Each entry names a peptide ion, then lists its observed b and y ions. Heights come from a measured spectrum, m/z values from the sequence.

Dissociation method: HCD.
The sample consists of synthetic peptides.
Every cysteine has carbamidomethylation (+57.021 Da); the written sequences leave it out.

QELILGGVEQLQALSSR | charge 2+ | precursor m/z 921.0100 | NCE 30
mass=175.119;height=81 "y1", mass=258.108;height=307 "b2", mass=349.183;height=121 "y3"
mass=371.193;height=523 "b3", mass=462.267;height=63 "y4", mass=484.277;height=262 "b4"
mass=533.304;height=92 "y5", mass=661.363;height=167 "y6", mass=774.447;height=71 "y7"
mass=902.505;height=135 "y8", mass=1031.548;height=302 "y9", mass=1130.616;height=118 "y10"
mass=1187.638;height=225 "y11", mass=1244.659;height=999 "y12", mass=1357.743;height=686 "y13"
mass=1470.828;height=205 "y14"

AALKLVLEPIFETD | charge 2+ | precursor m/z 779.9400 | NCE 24
mass=134.045;height=100 "y1", mass=143.081;height=11 "b2", mass=235.092;height=738 "y2"
mass=256.166;height=24 "b3", mass=364.135;height=163 "y3", mass=384.261;height=47 "b4"
mass=419.773;height=19 "b8++", mass=468.300;height=199 "b9++", mass=497.345;height=107 "b5"
mass=511.203;height=286 "y4", mass=524.842;height=132 "b10++", mass=596.413;height=337 "b6"
mass=598.376;height=165 "b11++", mass=624.288;height=11 "y5", mass=662.897;height=177 "b12++"
mass=708.903;height=16 "y12++", mass=709.497;height=464 "b7", mass=713.421;height=173 "b13++"
mass=721.340;height=844 "y6", mass=838.540;height=999 "b8", mass=850.383;height=205 "y7"
mass=935.592;height=23 "b9", mass=963.467;height=79 "y8", mass=1048.677;height=577 "b10"
mass=1062.535;height=16 "y9", mass=1175.619;height=18 "y10", mass=1195.745;height=225 "b11"
mass=1303.714;height=15 "y11", mass=1324.787;height=236 "b12", mass=1416.798;height=7 "y12"

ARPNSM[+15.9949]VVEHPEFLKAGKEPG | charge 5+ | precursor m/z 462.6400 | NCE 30
mass=173.092;height=999 "y2", mass=228.146;height=178 "b2", mass=263.640;height=84 "b5++"
mass=279.648;height=81 "y6++", mass=302.135;height=56 "y3", mass=325.198;height=28 "b3"
mass=337.158;height=49 "b6++", mass=343.695;height=84 "y7++", mass=391.549;height=482 "y11+++"
mass=437.235;height=154 "y12+++", mass=439.241;height=507 "b4", mass=473.771;height=71 "y9++"
mass=480.249;height=103 "y13+++", mass=487.251;height=179 "y5", mass=513.272;height=276 "y14+++"
mass=526.273;height=332 "b5", mass=538.293;height=85 "y10++", mass=546.295;height=255 "y15+++"
mass=558.288;height=246 "y6", mass=586.819;height=334 "y11++", mass=655.349;height=98 "y12++"
mass=673.309;height=118 "b6", mass=686.383;height=112 "y7", mass=719.870;height=80 "y13++"
mass=769.404;height=58 "y14++", mass=772.377;height=42 "b7", mass=1172.631;height=65 "y11"

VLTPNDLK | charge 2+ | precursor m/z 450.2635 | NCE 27
mass=147.113;height=44 "y1", mass=213.160;height=479 "b2", mass=260.197;height=203 "y2"
mass=293.663;height=89 "y5++", mass=314.207;height=94 "b3", mass=344.187;height=91 "y6++"
mass=375.224;height=33 "y3", mass=489.267;height=57 "y4", mass=586.320;height=588 "y5"
mass=640.330;height=3 "b6", mass=687.367;height=999 "y6", mass=753.414;height=3 "b7"
mass=800.451;height=173 "y7"

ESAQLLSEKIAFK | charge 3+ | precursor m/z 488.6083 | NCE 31
mass=147.113;height=587 "y1", mass=183.113;height=34 "y3++", mass=217.082;height=123 "b2"
mass=294.181;height=169 "y2", mass=303.702;height=54 "y5++", mass=365.218;height=265 "y3"
mass=368.224;height=42 "y6++", mass=411.740;height=999 "y7++", mass=468.282;height=977 "y8++"
mass=478.302;height=209 "y4", mass=524.824;height=982 "y9++", mass=588.853;height=238 "y10++"
mass=624.372;height=303 "y11++", mass=667.888;height=156 "y12++", mass=735.440;height=171 "y6"
mass=822.472;height=942 "y7", mass=935.556;height=317 "y8", mass=1048.640;height=110 "y9"

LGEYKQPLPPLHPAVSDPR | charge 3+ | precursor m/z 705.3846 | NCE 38
mass=171.113;height=54 "b2", mass=175.119;height=175 "y1", mass=272.172;height=999 "y2"
mass=300.155;height=106 "b3", mass=408.716;height=5 "b7++", mass=439.728;height=5 "y8++"
mass=463.219;height=21 "b4", mass=513.785;height=5 "b9++", mass=573.299;height=7 "y5"
mass=591.314;height=14 "b5", mass=593.322;height=28 "y11++", mass=644.336;height=7 "y6"
mass=719.372;height=78 "b6", mass=741.389;height=122 "y7", mass=816.425;height=16 "b7"
mass=878.448;height=20 "y8", mass=929.509;height=34 "b8", mass=1026.562;height=12 "b9"
mass=1088.585;height=20 "y10", mass=1185.637;height=18 "y11"

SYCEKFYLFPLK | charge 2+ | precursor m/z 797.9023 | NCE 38
mass=147.113;height=458 "y1", mass=251.103;height=183 "b2", mass=260.197;height=304 "y2"
mass=357.250;height=999 "y3", mass=411.133;height=186 "b3", mass=489.705;height=5 "b7++"
mass=504.318;height=263 "y4", mass=528.318;height=5 "y8++", mass=540.176;height=71 "b4"
mass=617.402;height=53 "y5", mass=668.271;height=48 "b5", mass=672.855;height=25 "y10++"
mass=780.465;height=71 "y6", mass=815.339;height=165 "b6", mass=927.534;height=79 "y7"
mass=978.403;height=118 "b7", mass=1055.629;height=47 "y8", mass=1091.487;height=86 "b8"
mass=1184.671;height=31 "y9", mass=1238.555;height=30 "b9", mass=1344.702;height=25 "y10"

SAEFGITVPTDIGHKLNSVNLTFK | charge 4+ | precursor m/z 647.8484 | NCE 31
mass=147.113;height=47 "y1", mass=159.076;height=267 "b2", mass=288.119;height=184 "b3"
mass=294.181;height=28 "y2", mass=395.229;height=39 "y3", mass=435.187;height=25 "b4"
mass=492.209;height=35 "b5", mass=518.295;height=17 "y9++", mass=562.977;height=13 "y15+++"
mass=582.343;height=25 "y10++", mass=595.328;height=466 "y16+++", mass=605.293;height=33 "b6"
mass=622.356;height=39 "y5", mass=628.351;height=54 "y17+++", mass=650.872;height=26 "y11++"
mass=679.383;height=70 "y12++", mass=706.341;height=34 "b7", mass=735.925;height=66 "y13++"
mass=793.438;height=85 "y14++", mass=805.409;height=27 "b8", mass=808.456;height=29 "y7"
mass=843.962;height=80 "y15++", mass=892.489;height=999 "y16++", mass=922.499;height=34 "y8"
mass=942.023;height=85 "y17++", mass=992.547;height=186 "y18++", mass=1035.583;height=43 "y9"
mass=1077.599;height=21 "y20++", mass=1163.678;height=14 "y10", mass=1357.759;height=14 "y12"